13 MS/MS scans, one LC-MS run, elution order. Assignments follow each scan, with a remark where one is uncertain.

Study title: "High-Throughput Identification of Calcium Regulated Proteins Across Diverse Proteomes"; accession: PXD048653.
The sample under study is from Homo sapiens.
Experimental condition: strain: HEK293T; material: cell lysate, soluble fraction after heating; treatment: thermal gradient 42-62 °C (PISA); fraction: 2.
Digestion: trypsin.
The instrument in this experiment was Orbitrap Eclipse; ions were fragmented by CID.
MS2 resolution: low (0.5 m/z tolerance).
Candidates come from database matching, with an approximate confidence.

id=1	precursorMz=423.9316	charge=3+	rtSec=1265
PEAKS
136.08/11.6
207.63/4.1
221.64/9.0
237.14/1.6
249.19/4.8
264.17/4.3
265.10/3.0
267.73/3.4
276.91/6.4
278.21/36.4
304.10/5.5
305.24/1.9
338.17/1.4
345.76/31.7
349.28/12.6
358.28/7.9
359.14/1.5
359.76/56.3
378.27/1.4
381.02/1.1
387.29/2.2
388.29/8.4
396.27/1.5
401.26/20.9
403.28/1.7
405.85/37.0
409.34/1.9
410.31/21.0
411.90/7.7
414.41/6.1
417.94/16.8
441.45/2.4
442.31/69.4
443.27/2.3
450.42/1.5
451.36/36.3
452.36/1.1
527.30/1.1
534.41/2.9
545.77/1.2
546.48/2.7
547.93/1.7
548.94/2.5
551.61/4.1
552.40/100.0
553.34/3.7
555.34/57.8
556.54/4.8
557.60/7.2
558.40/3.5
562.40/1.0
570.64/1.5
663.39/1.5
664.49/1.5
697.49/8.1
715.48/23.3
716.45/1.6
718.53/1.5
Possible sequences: no confident match

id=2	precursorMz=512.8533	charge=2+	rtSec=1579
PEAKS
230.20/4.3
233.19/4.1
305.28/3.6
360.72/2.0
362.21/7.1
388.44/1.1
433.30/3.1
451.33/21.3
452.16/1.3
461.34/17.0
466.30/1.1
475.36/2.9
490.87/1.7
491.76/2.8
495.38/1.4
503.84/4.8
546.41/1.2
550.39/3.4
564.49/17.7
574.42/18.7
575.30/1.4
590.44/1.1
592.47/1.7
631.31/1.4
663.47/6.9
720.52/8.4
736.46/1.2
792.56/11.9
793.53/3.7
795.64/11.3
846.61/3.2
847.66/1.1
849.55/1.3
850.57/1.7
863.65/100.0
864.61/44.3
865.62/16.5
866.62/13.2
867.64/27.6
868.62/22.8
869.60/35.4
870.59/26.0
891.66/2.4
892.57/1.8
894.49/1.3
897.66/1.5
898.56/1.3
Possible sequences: unknown

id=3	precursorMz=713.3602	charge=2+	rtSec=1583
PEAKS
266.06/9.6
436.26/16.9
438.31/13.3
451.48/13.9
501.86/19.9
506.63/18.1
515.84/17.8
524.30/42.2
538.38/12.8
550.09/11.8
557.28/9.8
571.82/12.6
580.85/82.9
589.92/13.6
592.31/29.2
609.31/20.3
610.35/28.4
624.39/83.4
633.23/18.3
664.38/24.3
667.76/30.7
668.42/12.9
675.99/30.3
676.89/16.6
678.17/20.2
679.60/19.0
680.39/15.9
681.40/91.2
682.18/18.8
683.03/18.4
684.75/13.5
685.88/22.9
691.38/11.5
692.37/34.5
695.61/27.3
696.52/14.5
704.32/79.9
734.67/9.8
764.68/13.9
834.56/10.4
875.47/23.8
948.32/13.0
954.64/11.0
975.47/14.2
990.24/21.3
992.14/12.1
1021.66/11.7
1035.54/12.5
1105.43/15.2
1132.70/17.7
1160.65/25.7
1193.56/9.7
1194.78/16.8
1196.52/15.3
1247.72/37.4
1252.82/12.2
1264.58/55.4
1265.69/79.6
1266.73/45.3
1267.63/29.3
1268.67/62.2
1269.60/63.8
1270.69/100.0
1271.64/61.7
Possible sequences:
1. [+304.2071]-MRPGEATLSC[+57.0215] (80%)
2. other (20%)
Matched peaks: 266.06 is y2; 436.26 is b1; 524.30 is b7²⁺; 580.85 is b8²⁺; 592.31 is b2; 624.39 is b9²⁺; 704.32 is parent-H2O²⁺; 875.47 is b5; 1160.65 is b8; 1247.72 is b9

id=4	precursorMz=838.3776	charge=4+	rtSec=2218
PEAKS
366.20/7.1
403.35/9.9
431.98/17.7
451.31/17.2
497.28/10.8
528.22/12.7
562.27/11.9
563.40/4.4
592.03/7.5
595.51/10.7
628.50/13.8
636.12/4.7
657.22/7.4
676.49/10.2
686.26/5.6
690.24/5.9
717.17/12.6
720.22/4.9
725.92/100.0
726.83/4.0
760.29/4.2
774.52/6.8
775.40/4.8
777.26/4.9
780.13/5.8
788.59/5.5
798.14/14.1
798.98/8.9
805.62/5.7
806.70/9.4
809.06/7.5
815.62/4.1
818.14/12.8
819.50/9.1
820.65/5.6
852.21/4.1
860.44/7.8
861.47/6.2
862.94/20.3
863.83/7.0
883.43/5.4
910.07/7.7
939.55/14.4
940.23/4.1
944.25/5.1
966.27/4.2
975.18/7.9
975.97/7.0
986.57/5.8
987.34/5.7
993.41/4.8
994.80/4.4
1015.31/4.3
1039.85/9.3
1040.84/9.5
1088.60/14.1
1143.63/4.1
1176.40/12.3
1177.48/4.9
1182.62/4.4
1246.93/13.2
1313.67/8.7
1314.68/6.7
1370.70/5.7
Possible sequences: not identified

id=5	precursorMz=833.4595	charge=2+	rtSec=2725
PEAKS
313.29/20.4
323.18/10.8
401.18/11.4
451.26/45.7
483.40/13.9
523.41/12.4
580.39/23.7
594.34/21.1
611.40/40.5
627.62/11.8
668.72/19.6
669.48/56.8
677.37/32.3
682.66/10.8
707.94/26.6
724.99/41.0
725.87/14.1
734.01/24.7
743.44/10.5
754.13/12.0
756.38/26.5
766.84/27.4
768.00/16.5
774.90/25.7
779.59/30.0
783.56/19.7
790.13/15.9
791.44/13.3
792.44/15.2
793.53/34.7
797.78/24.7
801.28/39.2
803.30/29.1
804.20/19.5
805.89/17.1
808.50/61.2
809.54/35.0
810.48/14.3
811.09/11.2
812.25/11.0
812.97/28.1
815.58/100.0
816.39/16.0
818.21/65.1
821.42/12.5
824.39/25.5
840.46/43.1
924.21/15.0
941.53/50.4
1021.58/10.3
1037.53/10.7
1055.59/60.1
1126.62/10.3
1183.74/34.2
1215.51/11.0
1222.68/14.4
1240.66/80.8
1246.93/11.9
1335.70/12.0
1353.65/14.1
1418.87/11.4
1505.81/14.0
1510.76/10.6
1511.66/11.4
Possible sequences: unidentified

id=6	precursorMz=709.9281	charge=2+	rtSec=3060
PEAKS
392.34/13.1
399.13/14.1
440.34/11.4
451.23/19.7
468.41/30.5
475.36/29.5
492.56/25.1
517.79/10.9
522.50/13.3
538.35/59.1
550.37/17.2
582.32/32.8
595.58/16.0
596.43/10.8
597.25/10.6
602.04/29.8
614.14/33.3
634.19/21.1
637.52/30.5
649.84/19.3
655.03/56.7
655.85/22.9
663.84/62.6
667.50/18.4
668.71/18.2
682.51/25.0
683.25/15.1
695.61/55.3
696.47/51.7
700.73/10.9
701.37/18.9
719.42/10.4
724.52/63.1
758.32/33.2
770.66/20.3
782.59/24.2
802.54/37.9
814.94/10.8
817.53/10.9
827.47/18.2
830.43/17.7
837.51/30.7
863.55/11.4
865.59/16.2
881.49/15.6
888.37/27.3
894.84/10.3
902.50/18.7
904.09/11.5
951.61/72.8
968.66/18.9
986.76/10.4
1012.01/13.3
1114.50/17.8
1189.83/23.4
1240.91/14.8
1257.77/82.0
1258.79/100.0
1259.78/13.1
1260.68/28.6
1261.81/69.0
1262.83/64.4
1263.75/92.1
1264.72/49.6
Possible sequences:
1. [+304.2071]-YNSSLVK[+304.2071] (45%)
2. other (55%)
Matched peaks: 440.34 is a1; 451.23 is y1; 468.41 is b1; 550.37 is y2; 582.32 is b2; 837.51 is y5; 951.61 is y6; 968.66 is b6

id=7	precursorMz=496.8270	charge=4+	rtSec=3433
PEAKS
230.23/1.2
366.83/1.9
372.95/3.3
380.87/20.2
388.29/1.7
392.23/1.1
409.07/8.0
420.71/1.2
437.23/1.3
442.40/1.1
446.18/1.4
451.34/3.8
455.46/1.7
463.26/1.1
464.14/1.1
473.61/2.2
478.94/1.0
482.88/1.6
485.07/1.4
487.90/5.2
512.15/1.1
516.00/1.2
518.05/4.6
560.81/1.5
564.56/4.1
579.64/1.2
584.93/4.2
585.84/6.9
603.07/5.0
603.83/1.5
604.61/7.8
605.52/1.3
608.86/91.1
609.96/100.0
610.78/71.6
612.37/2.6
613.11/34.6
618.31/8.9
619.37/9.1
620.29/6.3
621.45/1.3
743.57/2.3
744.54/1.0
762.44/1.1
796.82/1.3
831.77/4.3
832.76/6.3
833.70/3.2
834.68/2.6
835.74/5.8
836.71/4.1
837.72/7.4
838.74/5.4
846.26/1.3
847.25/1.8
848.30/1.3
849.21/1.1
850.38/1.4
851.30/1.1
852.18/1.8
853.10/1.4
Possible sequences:
1. [+304.2071]-SVIRPPFK[+304.2071]K[+304.2071] (90%)
Explained intensity: 15%
Residues whose order the peaks leave open: S1-R4, P6-K8
Matched peaks: 380.87 is b4²⁺; 409.07 is y5³⁺; 451.34 is y1; 564.56 is y4²⁺; 613.11 is y5²⁺

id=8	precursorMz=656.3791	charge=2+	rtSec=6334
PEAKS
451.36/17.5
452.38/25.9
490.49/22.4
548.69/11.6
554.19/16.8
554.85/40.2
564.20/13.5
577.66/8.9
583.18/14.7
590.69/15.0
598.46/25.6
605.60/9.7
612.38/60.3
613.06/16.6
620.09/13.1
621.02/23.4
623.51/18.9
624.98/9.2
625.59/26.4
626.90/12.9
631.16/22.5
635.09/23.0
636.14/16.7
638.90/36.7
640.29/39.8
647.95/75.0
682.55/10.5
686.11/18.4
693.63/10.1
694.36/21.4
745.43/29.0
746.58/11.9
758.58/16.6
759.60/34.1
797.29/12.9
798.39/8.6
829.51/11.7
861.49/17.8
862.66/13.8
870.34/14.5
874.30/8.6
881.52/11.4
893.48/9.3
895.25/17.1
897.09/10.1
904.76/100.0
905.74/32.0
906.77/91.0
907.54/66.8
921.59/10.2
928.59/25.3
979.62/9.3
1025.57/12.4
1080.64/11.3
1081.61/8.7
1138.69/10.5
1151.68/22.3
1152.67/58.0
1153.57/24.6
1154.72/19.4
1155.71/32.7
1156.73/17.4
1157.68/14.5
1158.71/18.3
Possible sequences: no confident match

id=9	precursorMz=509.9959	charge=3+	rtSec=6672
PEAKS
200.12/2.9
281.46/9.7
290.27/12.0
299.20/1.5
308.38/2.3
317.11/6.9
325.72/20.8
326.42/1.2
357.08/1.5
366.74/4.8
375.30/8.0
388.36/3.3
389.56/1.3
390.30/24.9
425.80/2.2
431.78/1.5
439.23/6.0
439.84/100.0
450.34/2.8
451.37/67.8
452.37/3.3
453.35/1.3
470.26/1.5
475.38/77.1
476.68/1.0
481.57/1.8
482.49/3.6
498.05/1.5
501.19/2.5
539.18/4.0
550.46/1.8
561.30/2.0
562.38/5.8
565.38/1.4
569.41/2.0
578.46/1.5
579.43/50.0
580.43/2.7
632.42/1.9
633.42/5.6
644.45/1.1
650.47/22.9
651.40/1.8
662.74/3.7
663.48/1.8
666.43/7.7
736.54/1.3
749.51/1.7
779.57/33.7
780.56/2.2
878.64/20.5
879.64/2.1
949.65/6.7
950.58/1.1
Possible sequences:
1. [+304.2071]-LTFLVAQK[+304.2071] (90%)
Explained intensity: 87%
Residues whose order the peaks leave open: L1-F3
Matched peaks: 281.46 is y2-H2O²⁺; 290.27 is y2²⁺; 325.72 is y3²⁺; 375.30 is y4²⁺; 390.30 is b4²⁺ or a1; 439.84 is b5²⁺; 451.37 is y1; 452.37 is y1 iso1; 475.38 is b6²⁺; 562.38 is y2-NH3; 579.43 is y2; 580.43 is y2 iso1; 633.42 is y3-NH3; 650.47 is y3; 651.40 is y3 iso1; 666.43 is b3; 749.51 is y4; 779.57 is b4; 780.56 is b4 iso1; 878.64 is b5; 879.64 is b5 iso1; 949.65 is b6; 950.58 is b6 iso1

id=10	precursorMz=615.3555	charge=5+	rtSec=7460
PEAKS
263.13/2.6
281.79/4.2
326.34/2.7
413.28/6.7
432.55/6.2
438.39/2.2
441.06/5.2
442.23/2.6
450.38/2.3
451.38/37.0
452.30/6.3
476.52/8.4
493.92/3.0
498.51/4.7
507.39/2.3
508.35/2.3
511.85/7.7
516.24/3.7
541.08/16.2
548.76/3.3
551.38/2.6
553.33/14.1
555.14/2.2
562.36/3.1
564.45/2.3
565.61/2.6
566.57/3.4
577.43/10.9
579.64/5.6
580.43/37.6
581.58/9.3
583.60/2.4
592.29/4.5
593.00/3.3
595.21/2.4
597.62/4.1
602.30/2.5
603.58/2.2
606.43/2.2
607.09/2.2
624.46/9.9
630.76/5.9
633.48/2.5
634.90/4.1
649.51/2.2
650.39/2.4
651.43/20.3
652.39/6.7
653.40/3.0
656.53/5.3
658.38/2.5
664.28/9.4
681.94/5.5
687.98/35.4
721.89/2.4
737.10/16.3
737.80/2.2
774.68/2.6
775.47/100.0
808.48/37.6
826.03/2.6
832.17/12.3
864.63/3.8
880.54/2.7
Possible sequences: unknown

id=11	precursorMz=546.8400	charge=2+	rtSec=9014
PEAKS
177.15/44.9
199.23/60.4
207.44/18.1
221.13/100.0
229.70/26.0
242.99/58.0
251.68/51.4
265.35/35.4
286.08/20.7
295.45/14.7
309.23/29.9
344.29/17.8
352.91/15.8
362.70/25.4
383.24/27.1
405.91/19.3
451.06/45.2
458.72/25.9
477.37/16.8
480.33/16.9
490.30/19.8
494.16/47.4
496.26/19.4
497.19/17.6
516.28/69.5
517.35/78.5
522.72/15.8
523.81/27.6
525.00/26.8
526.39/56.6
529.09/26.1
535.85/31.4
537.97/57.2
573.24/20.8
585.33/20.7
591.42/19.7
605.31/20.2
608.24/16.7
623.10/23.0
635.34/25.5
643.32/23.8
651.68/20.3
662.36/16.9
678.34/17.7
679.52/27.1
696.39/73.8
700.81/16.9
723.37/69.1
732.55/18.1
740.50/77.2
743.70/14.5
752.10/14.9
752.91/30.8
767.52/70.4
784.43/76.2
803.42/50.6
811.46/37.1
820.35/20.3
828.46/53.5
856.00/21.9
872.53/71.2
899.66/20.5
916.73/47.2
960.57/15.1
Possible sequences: none found

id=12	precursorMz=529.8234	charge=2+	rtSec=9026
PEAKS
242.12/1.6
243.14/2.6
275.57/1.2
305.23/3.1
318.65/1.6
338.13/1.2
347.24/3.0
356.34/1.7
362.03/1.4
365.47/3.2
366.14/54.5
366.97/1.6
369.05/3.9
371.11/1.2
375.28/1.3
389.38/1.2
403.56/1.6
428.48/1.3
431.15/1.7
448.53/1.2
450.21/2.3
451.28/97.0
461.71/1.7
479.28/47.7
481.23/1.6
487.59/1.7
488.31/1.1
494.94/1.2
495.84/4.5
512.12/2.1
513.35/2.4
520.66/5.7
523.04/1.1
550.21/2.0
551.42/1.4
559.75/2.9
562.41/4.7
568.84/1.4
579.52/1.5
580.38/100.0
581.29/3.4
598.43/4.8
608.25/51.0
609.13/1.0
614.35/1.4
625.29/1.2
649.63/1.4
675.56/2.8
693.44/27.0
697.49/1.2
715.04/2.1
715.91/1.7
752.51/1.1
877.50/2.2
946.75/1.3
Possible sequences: unknown

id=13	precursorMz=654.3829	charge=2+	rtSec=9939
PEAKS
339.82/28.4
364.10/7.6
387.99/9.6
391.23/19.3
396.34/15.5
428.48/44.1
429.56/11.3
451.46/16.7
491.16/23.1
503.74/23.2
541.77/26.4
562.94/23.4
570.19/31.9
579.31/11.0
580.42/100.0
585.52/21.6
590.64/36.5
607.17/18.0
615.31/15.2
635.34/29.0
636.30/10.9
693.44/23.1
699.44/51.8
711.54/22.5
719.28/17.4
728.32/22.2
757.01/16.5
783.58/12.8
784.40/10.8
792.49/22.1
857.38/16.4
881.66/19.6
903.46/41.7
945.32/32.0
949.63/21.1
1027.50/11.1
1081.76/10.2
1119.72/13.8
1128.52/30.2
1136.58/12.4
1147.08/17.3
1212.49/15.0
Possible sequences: unknown